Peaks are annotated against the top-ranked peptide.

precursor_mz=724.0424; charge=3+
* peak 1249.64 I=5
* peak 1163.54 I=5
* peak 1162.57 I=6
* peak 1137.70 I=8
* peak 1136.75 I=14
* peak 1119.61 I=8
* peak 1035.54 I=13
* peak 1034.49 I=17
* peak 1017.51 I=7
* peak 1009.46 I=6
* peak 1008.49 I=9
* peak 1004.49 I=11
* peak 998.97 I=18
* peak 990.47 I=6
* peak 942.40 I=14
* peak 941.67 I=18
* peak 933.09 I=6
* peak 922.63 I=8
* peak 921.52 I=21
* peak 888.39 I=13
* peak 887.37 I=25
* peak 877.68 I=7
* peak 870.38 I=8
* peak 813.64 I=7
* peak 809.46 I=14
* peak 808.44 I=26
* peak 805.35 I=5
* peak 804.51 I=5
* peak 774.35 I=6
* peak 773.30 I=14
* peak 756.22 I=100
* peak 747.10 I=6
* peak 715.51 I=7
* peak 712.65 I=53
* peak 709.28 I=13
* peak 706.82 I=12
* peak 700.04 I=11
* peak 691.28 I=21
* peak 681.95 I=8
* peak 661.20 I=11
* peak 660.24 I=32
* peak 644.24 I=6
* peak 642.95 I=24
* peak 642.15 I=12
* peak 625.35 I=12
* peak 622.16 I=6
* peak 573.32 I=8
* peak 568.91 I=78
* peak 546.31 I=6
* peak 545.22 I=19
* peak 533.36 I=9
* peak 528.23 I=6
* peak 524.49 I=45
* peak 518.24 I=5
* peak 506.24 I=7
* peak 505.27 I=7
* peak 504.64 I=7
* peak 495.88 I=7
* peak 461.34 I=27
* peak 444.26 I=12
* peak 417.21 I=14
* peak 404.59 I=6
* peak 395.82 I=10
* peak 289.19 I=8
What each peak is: y2 at 289.19, y3 at 417.21, y7²⁺ at 444.26, b7²⁺ at 461.34, b9-H2O²⁺ at 524.49, y4-NH3 at 528.23, b9²⁺ at 533.36, y4 at 545.22, y4+i at 546.31, b10²⁺ at 568.91, b4 at 622.16, y11²⁺ at 625.35, y5 at 660.24, y5+i at 661.20, y12²⁺ at 681.95, b5 at 709.28, b13²⁺ at 756.22, y6 at 773.30, y6+i at 774.35, b14-H2O²⁺ at 804.51, b6 at 808.44, b6+i at 809.46, b14²⁺ at 813.64, y7-NH3 at 870.38, y7 at 887.37, y7+i at 888.39, b7 at 921.52, b7+i at 922.63, b16²⁺ at 941.67, b8-H2O at 990.47, b17²⁺ at 998.97, b8 at 1008.49, b8+i at 1009.46, y8-NH3 at 1017.51, y8 at 1034.49, y8+i at 1035.54, y10 at 1162.57, y10+i at 1163.54, y11 at 1249.64
Putative IDs:
1. [+229.1629]-ASSFSVLSGAFNLDQQNR [99%]
PTMs: a TMT 6/10/11-plex tag on the N-terminus; Formula: C91[13C]4H149N26[15N]O31; Monoisotopic mass: 2169.1017 Da; Mass error: +1.7 ppm; Cleavages seen: 14 of 17; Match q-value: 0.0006; From protein: Uncharacterized protein (PAPYR_1637, A0ABQ8US25); Residues: 16-33; Neutral mass: 2169.105 Da; Termini: one end was not made by the enzyme; Residues the ladder does not order: A1-F4

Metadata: Derived from Paratrimastix pyriformis. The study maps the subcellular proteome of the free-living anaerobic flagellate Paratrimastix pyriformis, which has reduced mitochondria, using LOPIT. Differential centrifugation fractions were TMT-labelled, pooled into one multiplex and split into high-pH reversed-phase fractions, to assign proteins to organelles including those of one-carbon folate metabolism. Sample details: material: cells; tmt channels: differential centrifugation subcellular fractions (LOPIT). The proteins were cleaved with trypsin. The mass spectrometer used was Orbitrap Fusion, with CID as the fragmentation method. Fragments were measured at unit resolution, so match them within 0.5 m/z.